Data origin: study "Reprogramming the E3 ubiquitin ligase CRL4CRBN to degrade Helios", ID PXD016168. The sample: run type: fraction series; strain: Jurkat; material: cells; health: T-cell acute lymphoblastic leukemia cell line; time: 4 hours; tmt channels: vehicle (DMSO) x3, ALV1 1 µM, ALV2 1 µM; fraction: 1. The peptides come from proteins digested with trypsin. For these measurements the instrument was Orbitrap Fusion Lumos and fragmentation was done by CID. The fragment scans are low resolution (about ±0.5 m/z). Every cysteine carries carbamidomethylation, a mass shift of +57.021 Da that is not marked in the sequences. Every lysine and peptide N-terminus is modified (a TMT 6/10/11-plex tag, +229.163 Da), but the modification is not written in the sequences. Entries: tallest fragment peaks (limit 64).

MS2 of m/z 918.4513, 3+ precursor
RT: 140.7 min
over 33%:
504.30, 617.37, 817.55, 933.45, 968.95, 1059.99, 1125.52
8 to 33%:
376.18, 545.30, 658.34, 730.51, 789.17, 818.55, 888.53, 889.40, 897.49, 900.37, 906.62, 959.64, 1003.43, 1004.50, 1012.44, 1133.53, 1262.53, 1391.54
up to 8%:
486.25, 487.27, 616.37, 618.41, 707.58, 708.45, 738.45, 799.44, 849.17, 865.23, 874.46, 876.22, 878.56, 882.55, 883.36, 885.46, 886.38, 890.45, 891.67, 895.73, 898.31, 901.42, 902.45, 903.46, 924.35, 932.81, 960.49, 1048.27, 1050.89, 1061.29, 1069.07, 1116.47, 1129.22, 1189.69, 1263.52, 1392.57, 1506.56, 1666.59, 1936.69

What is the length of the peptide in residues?
Number of residues: 20.

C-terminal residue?
Lysine, symbol K.

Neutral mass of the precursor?
The value is 2752.332 Da, the product of (m/z − 1.00728) and 3.

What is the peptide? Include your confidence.
#1 TDVLCADEEEDCQAASLLQK (near certain)

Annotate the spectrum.
1059.99  b17-H2O(2+)
968.95  b15(2+) or y15(2+)
617.37  y3
1125.52  b18(2+)
504.30  y2
817.55  y5
1003.43  b16-H2O(2+)
888.53  y6
376.18  y1
1012.44  b16(2+)
658.34  b4
730.51  y4
959.64  y7
818.55  y5 13C
1391.54  b10
1262.53  b9
1133.53  b8
545.30  b3
1506.56  b11
1189.69  b19(2+)
618.41  y3 13C
487.27  y2-NH3
486.25  y2-H2O
1936.69  b15
1069.07  b17(2+)
932.81  y14(2+)
799.44  y5-H2O
1263.52  b9 13C
1666.59  b12
960.49  y7 13C
1392.57  b10 13C

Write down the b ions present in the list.
b3, b4, b8, b9, b10, b11, b12, b15, b16, b17, b18 and b19.

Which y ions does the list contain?
y1, y2, y3, y4, y5, y6, y7 and y14.